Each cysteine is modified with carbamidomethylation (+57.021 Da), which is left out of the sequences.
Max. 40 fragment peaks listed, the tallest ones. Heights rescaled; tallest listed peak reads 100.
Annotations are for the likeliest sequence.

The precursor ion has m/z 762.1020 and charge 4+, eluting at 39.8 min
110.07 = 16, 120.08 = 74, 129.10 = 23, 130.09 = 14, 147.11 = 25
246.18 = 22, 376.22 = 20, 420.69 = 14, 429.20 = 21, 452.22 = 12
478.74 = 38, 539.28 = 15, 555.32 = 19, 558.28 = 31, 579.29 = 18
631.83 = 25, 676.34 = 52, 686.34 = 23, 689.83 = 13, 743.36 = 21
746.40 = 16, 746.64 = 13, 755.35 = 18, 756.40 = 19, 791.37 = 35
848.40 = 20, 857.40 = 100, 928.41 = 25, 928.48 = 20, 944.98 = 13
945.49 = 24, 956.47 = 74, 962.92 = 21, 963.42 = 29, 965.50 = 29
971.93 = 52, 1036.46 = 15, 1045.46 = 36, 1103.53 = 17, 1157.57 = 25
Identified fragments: {"147.11": "y1", "376.22": "y3", "539.28": "y4", "676.34": "y5", "791.37": "y6", "689.83": "y11++", "755.35": "y12++", "848.40": "y14++", "971.93": "y16++", "1045.46": "y17++", "558.28": "b4", "686.34": "b5", "743.36": "b6", "857.40": "b7", "429.20": "b7++", "956.47": "b8", "478.74": "b8++", "1103.53": "b9", "129.10": "y1-H2O", "130.09": "y1-NH3", "962.92": "y16-H2O++", "963.42": "y16-NH3++", "1036.46": "y17-H2O++", "420.69": "b7-NH3++", "928.48": "a8", "110.07": "immonium H", "120.08": "immonium F"}
ID: SRWQQGNVFSCSVMHEALHN[Deamidated]HYTQK
How sure: almost certain
Mods: deamidation on N20 | Monoisotopic mass: 3044.3770 Da | Error: +0.6 ppm | Share of listed intensity explained: 76% | Bond coverage: 14 of 24 | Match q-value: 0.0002 | Residues the ladder does not order: S1-Q4, S10-C11, S12-V13, H15-H19, T23-Q24

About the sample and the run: The sample is from Homo sapiens. The sample: material: right atrium biopsy; clinical group: mitral valve regurgitation; fraction: 4. The digestion used trypsin. Note that the data were acquired on Q Exactive with HCD fragmentation.